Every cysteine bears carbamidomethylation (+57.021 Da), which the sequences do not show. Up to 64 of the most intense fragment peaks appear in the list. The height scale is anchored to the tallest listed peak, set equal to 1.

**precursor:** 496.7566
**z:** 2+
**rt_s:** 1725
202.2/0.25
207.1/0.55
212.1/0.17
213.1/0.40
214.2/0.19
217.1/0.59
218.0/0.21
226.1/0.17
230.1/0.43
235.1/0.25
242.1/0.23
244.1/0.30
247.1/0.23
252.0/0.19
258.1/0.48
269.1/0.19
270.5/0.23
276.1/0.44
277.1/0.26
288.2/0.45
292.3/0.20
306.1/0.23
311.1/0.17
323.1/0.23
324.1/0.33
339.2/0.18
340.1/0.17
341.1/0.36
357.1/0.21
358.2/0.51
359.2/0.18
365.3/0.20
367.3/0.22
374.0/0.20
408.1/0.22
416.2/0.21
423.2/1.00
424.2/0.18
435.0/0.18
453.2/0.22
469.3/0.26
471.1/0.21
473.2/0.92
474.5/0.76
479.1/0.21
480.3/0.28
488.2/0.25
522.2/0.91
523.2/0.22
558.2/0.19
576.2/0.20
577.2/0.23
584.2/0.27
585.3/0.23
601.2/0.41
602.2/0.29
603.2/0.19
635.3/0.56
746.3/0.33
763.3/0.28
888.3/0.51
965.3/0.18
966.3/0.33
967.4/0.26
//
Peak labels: y2 +EK 276.1 | y3 +F 423.2 | y4 +V 522.2 | y5 +I 635.3 | y6 +Q 763.3 | b2 +ND 230.1 | b3 +Q 358.2 | b4 +I 471.1 | b2-H2O 212.1 | b3-NH3 341.1 | b4-H2O 453.2 | b3 isotope 359.2 | y3 isotope 424.2 | y4 isotope 523.2
Hits:
#1 NDQIVFEK 99%
Modifications: none | Chemical formula: C44H69N11O15 | Calculated mass: 991.4975 Da | Bond coverage: 5 of 7 | Protein's organism: Bacillus subtilis | Order not shown by the fragments: N1-D2, E7-K8

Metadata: The sample was sourced from Bacillus subtilis subsp. subtilis NCIB 3610 = ATCC 6051 = DSM 10. Sample details: strain: NCIB 3610; material: pellicle biofilm cells; time: 28 h. Protein digestion was performed with trypsin. Precursor fragmentation: HCD. Fragment tolerance: 0.5 m/z.